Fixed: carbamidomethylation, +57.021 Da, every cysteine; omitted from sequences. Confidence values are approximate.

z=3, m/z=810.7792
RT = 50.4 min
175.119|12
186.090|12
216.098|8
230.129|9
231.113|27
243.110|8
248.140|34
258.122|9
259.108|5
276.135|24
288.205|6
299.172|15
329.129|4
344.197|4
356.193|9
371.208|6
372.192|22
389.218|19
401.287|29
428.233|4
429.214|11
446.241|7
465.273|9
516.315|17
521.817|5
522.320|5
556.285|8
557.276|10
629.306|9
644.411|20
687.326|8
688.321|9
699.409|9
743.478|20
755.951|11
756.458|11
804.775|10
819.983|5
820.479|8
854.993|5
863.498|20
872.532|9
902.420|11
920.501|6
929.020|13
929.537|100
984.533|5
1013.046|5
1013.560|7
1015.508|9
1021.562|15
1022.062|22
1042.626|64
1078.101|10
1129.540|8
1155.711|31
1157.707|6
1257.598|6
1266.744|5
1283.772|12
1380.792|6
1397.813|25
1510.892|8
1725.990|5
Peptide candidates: {"QFLGQMSQLNQLLGEVKDLLR": "99%"}
Chemical formula: C107H180N30O32S
Calculated monoisotopic mass: 2429.3101 Da
Bond coverage: 18 of 20
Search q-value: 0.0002
Measured neutral mass: 2429.316 Da
Order not shown by the fragments: Q1-F2, G14-E15
Labelled peaks: 175.119: y1 | 288.205: y2 | 401.287: y3 | 516.315: y4 | 644.411: y5 | 743.478: y6 | 929.537: y8 | 465.273: y8++ | 1042.626: y9 | 521.817: y9++ | 1155.711: y10 | 1283.772: y11 | 1397.813: y12 | 699.409: y12++ | 1510.892: y13 | 755.951: y13++ | 819.983: y14++ | 1725.990: y15 | 863.498: y15++ | 929.020: y16++ | 1021.562: y18++ | 1078.101: y19++ | 276.135: b2 | 389.218: b3 | 446.241: b4 | 1266.744: y11-NH3 | 1380.792: y12-NH3 | 854.993: y15-NH3++ | 920.501: y16-NH3++ | 984.533: y17-NH3++ | 1013.046: y18-NH3++ | 258.122: b2-H2O | 259.108: b2-NH3 | 371.208: b3-H2O | 372.192: b3-NH3 | 428.233: b4-H2O | 429.214: b4-NH3 | 556.285: b5-H2O | 557.276: b5-NH3 | 687.326: b6-H2O | 902.420: b8-H2O | 1129.540: b10-H2O | 1257.598: b11-H2O | 248.140: a2 | 804.775: prec-H2O+++ | 186.090: int. GQ | 216.098: int. SQ | 243.110: int. NQ | 299.172: int. LGQ | 356.193: int. QLN | 522.320: y9++ isotope | 756.458: y13++ isotope | 820.479: y14++ isotope | 1022.062: y18++ isotope

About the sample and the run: Biological source: Sus scrofa domesticus. Recorded for this sample: material: decellularized heart extracellular matrix hydrogel. Peptides were generated by digestion with trypsin. The measurements used Q Exactive HF as the mass spectrometer and HCD for fragmentation.